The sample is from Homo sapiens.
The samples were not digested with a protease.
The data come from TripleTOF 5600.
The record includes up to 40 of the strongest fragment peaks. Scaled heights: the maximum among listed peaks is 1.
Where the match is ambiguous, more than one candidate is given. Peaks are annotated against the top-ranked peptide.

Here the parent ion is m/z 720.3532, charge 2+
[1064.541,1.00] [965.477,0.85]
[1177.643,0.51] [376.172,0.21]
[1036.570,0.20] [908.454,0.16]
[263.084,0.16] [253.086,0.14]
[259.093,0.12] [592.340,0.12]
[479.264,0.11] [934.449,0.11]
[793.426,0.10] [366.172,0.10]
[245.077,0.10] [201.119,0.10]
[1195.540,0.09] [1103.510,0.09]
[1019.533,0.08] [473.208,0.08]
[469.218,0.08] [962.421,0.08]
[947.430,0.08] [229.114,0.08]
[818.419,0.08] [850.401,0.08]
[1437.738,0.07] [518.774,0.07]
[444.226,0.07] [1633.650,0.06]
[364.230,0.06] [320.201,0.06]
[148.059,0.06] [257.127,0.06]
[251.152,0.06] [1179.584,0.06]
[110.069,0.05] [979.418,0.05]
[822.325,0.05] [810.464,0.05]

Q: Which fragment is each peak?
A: [(148.059, "y1 +E"), (263.084, "y2 +D"), (376.172, "y3 +L"), (364.230, "b3 +ILH"), (479.264, "b4 +D"), (592.340, "b5 +I"), (793.426, "b7 +NS"), (908.454, "b8 +D"), (965.477, "b9 +G"), (1064.541, "b10 +V"), (1177.643, "b11 +L"), (245.077, "y2-H2O"), (1195.540, "y11-H2O"), (251.152, "internal LH"), (110.069, "H immonium")]

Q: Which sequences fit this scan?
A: {"ILHDINSDGVLDE": "firm"}

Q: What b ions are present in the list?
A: b3, b4, b5, b7, b8, b9, b10 and b11.

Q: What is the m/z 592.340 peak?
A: m/z 592.340, ion b5, the first 5 residues (ILHDI), charge 1+.

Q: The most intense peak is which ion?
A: m/z 1064.541 is assigned as b10, that is, the first 10 residues (ILHDINSDGV), charge 1+.